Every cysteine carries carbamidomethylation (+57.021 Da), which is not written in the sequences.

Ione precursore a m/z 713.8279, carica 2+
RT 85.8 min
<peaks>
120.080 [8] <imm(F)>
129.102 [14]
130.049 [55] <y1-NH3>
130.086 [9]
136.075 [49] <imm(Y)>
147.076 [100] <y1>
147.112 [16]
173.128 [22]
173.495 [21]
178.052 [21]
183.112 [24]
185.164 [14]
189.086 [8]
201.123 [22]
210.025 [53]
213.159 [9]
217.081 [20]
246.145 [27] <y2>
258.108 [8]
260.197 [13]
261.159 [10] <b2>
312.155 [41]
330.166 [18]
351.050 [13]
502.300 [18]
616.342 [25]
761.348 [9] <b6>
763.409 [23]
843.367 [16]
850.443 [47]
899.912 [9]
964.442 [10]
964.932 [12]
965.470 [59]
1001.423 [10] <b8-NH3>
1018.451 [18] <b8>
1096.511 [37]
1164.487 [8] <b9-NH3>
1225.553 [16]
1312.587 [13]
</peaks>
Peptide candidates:
1) FLENQEQEYVQ	very strong, 99%
Mass error: +0.0 ppm; Source protein: Annexin A1 (Anxa1, P10107); Protein positions: 13-23; Observed mass: 1425.641 Da; Peptide ends: one end was not made by the enzyme; Residues whose order the peaks leave open: F1-L2, E3-E6, Q7-E8

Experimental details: The sample analysed here came from Mus musculus. Protease: trypsin. Mass spectrometer: Orbitrap Fusion Lumos. Fragmentation method: HCD.